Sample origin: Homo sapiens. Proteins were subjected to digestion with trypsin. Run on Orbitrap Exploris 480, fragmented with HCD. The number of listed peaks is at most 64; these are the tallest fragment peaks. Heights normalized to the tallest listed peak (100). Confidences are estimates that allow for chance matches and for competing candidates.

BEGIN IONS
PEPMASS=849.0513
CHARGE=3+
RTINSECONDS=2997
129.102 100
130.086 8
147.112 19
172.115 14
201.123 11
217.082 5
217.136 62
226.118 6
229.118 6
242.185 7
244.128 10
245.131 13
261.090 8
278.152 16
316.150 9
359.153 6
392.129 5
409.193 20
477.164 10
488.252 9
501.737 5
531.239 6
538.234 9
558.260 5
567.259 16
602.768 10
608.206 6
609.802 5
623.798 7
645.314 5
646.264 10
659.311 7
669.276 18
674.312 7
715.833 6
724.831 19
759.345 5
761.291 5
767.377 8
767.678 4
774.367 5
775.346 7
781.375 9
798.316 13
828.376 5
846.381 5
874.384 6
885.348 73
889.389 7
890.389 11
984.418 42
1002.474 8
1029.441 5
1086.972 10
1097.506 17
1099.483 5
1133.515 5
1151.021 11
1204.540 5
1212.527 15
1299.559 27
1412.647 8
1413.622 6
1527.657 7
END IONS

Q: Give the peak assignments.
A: y1-H2O = 129.102, y1-NH3 = 130.086, y1 = 147.112, int. LS = 201.123, int. TD = 217.082, a2 = 217.136, int. DL = 229.118, int. LK = 242.185, int. KD = 244.128, b2 = 245.131, int. EM = 261.090, y2 = 278.152, int. DLS = 316.150, int. KDD = 359.153, int. MEM = 392.129, y3 = 409.193, int. SEME = 477.164, b4 = 488.252, y4 = 538.234, b10-H2O++ = 558.260, b10++ = 567.259, b11++ = 623.798, y5 = 669.276, b6 = 674.312, b13-H2O++ = 715.833, b13++ = 724.831, y20+++ = 767.678, b14++ = 781.375, y6 = 798.316, y14++ = 828.376, y7 = 885.348, b8 = 890.389, y8 = 984.418, y19++ = 1086.972, y9 = 1097.506, b10 = 1133.515, y20++ = 1151.021, y10 = 1212.527, y11 = 1299.559, y12 = 1412.647, y13 = 1527.657

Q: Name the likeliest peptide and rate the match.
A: MLKDDATDKDLSDLVSEMEMMK, 0.99